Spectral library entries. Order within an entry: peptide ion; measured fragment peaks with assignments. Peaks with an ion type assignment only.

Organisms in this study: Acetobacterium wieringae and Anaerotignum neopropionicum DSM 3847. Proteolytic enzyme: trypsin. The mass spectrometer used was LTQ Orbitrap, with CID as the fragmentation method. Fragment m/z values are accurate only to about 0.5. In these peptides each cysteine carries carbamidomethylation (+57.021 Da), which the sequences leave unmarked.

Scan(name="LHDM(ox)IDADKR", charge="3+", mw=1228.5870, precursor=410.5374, msms=[(152.3, 9, "y2(2+)"), (175.1, 10, "y1"), (245.4, 26, "y4(2+)"), (251.2, 31, "b2"), (303.2, 40, "y2"), (372.9, 100, "y9(3+)"), (404.5, 13, "precursor-H2O(3+)"), (432.9, 12, "y7(2+)"), (489.1, 14, "y4"), (490.5, 87, "y8(2+)"), (513.3, 12, "b4"), (559.0, 37, "y9(2+)"), (604.5, 12, "y5"), (741.3, 8, "b6")])
ID confidence: 0.99

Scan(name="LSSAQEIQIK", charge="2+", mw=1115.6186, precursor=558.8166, msms=[(270.3, 11, "b3-H2O"), (450.0, 100, "y8-H2O(2+)"), (458.8, 19, "y8(2+)"), (487.3, 6, "b5"), (501.4, 20, "y4"), (550.0, 77, "precursor-H2O(2+)"), (630.5, 17, "y5"), (758.5, 20, "y6"), (829.5, 18, "y7"), (857.4, 20, "b8"), (899.6, 5, "y8-NH3"), (916.5, 27, "y8"), (970.3, 17, "b9"), (1003.4, 7, "y9")])
ID confidence: 0.99

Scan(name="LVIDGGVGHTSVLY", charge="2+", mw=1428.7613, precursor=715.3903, msms=[(295.3, 12, "y2"), (518.7, 9, "b11(2+)"), (568.3, 41, "b12(2+)"), (609.4, 13, "y12(2+)"), (624.7, 45, "b13(2+)"), (654.3, 6, "b7"), (706.2, 13, "precursor-H2O(2+)"), (776.3, 13, "y7"), (848.6, 3, "b9"), (989.5, 8, "y10"), (1018.4, 4, "b11-H2O"), (1036.4, 14, "b11"), (1104.4, 14, "y11"), (1117.4, 10, "b12-H2O"), (1135.6, 100, "b12"), (1217.4, 12, "y12"), (1248.5, 15, "b13")])
ID confidence: 0.99

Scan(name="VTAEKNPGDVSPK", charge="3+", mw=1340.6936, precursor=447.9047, msms=[(350.2, 5, "y7(2+)"), (471.4, 3, "y9(2+)"), (536.0, 6, "y10(2+)"), (545.3, 2, "y5"), (571.4, 100, "y11(2+)"), (621.8, 20, "y12(2+)")])
ID confidence: 0.99

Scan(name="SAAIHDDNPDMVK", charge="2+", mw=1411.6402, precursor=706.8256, msms=[(230.2, 6, "b3"), (377.4, 15, "y3"), (480.1, 16, "b5"), (535.8, 65, "y9(2+)"), (589.3, 15, "y5"), (592.5, 32, "y10(2+)"), (628.0, 41, "y11(2+)"), (697.9, 22, "precursor-H2O(2+)"), (818.2, 20, "y7"), (824.2, 20, "b8"), (933.4, 61, "y8"), (934.4, 11, "y8+i"), (1008.3, 7, "a10"), (1036.4, 15, "b10"), (1052.4, 6, "y9-H2O"), (1070.4, 100, "y9"), (1071.4, 20, "y9+i"), (1167.3, 19, "b11"), (1183.5, 7, "y10"), (1266.5, 26, "b12"), (1267.6, 7, "b12+i")])
ID confidence: 0.99